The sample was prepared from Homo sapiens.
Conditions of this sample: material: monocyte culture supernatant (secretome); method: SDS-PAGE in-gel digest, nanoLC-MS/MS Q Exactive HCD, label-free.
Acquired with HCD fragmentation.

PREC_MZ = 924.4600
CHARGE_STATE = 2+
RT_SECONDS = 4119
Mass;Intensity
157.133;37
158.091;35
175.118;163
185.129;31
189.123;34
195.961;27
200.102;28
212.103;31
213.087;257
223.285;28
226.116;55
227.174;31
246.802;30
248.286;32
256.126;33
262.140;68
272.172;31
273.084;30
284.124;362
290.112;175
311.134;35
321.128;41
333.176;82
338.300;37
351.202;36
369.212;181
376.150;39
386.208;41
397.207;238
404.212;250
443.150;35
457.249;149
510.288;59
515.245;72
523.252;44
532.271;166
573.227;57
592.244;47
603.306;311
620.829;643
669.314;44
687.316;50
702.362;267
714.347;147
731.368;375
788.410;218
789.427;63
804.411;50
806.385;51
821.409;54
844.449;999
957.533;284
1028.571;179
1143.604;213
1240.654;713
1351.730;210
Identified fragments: y2 at 262.140, y3 at 333.176, y4 at 404.212, y5 at 532.271, y6 at 603.306, y7 at 731.368, y8 at 844.449, y9 at 957.533, y10 at 1028.571, y11 at 1143.604, y12 at 1240.654, y12++ at 620.829, y13++ at 702.362, y5-NH3 at 515.245, y7-NH3 at 714.347, b2-NH3 at 284.124, AI-CO internal at 157.133, AI internal at 185.129, QA internal at 200.102, PD internal at 213.087, IL internal at 227.174, YPD internal at 376.150, PDAI internal at 397.207, PDAIL internal at 510.288
Putative peptide: [Carbamyl]-Q[Deamidated]KGSYPDAILQAQAADK - 0.60; else Q[Deamidated]K[Carbamyl]GSYPDAILQAQAADK - 0.40